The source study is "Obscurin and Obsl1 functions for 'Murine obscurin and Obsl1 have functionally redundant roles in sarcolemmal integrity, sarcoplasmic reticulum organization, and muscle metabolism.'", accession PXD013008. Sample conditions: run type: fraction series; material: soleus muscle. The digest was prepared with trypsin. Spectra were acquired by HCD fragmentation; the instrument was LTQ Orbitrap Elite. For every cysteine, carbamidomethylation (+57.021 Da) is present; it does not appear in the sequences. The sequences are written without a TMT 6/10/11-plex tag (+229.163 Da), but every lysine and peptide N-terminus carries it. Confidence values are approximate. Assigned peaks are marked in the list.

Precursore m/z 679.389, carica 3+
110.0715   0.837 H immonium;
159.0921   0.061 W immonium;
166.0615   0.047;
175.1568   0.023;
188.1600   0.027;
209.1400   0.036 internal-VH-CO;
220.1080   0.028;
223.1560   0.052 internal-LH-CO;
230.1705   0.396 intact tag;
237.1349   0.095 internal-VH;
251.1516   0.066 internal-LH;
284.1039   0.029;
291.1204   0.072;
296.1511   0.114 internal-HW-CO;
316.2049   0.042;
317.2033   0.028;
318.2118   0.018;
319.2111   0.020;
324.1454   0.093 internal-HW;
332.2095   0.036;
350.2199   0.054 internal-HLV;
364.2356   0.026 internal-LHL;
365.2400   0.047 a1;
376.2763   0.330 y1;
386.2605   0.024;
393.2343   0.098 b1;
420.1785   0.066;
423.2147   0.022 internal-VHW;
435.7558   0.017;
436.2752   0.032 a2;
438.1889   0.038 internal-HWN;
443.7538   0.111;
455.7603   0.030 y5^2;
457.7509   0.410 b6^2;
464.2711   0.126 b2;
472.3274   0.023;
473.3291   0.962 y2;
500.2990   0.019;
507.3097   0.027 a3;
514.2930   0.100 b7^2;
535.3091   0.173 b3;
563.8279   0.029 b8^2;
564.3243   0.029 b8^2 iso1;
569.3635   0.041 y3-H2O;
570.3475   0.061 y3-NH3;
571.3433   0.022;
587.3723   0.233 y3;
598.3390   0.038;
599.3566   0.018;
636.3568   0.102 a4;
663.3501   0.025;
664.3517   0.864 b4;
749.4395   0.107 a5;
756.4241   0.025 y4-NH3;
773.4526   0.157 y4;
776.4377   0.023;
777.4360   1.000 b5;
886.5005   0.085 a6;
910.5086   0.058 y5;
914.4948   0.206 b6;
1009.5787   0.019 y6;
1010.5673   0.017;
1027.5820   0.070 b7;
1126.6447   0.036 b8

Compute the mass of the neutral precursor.
The expression (m/z − 1.00728) × 3 evaluates to 2035.145 Da.

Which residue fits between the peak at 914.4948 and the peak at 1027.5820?
That is a gap of 113.0872, so it matches leucine or isoleucine (L/I) (residue mass 113.0841).

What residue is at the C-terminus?
Lysine, written K.

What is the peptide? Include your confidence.
YAAELHLVHWNPK (confidence 0.99)

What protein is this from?
Carbonic anhydrase 3 (Ca3, P16015), residues 114 to 126.